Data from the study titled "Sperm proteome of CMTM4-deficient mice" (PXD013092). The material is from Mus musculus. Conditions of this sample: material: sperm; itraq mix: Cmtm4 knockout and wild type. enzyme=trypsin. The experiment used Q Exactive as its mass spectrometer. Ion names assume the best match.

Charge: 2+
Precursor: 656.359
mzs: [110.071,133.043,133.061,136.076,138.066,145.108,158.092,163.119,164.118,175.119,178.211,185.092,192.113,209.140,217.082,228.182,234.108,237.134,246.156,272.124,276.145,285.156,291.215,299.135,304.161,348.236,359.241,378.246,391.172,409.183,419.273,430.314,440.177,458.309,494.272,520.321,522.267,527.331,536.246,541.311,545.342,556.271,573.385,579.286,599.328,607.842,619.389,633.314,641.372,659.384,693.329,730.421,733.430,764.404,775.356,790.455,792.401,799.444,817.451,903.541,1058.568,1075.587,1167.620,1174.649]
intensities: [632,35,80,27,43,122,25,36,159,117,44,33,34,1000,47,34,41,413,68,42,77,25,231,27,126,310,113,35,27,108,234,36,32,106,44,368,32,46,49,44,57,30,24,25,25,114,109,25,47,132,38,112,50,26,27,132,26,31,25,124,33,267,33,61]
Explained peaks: imm. H = 110.071, tag ion = 145.108, a2 = 209.140, b2 = 237.134, int VGD = 272.124, b3-H2O = 276.145, int LGN = 285.156, y1 = 291.215, y2 = 348.236, b4-H2O = 391.172, b4 = 409.183, y3 = 419.273, a5 = 494.272, y4 = 520.321, b5 = 522.267, b6 = 579.286, y5 = 619.389, b7 = 693.329, y6 = 733.430, a8 = 764.404, y7 = 790.455, b8 = 792.401, y8 = 903.541, y10-NH3 = 1058.568, y10 = 1075.587, y11 = 1174.649
What it could be:
#1 HVGDLGNVTAGK[iTRAQ4plex] 99%
PTMs: an iTRAQ 4-plex tag on K12
Monoisotopic mass: 1310.7064 Da
Cleavages seen: 10 of 11
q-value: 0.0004
Source protein: Superoxide dismutase [Cu-Zn] (Sod1, P08228)
Protein positions: 81-92
Measured neutral mass: 1310.703 Da
Residues the ladder does not order: G3-D4